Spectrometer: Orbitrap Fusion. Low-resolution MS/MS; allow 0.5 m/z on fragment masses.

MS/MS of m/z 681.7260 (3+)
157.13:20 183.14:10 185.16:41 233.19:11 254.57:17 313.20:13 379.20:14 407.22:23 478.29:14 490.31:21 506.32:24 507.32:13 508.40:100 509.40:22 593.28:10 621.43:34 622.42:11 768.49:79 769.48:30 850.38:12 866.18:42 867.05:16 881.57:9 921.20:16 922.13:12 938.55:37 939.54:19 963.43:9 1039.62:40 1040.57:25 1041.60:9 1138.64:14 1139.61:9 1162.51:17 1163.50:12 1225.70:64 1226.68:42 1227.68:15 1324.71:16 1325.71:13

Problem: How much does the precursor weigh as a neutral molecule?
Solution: It is 2042.156 Da, since (m/z − 1.00728) × 3 gives that value.

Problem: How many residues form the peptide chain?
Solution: It contains 19 residues.

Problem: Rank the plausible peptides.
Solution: IAQPGDHVSVTGIFLPILR[Label:13C(6)15N(4)]
Match probability: 99%

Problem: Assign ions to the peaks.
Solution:
| m/z | ion |
|---|---|
| 157.13 | a2 |
| 185.16 | y1 or b2 |
| 254.57 | y4 2+ |
| 313.20 | b3 |
| 490.31 | y4-H2O |
| 508.40 | y4 |
| 509.40 | y4 13C |
| 621.43 | y5 |
| 622.42 | y5 13C |
| 768.49 | y6 |
| 769.48 | y6 13C |
| 866.18 | y16 2+ |
| 881.57 | y7 |
| 921.20 | b18-H2O 2+ or y17-H2O 2+ |
| 938.55 | y8 |
| 939.54 | y8 13C |
| 1039.62 | y9 |
| 1040.57 | y9 13C |
| 1138.64 | y10 |
| 1139.61 | y10 13C |
| 1162.51 | b12 |
| 1163.50 | b12 13C |
| 1225.70 | y11 |
| 1226.68 | y11 13C |
| 1324.71 | y12 |
| 1325.71 | y12 13C |

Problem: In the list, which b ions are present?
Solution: b3 and b12.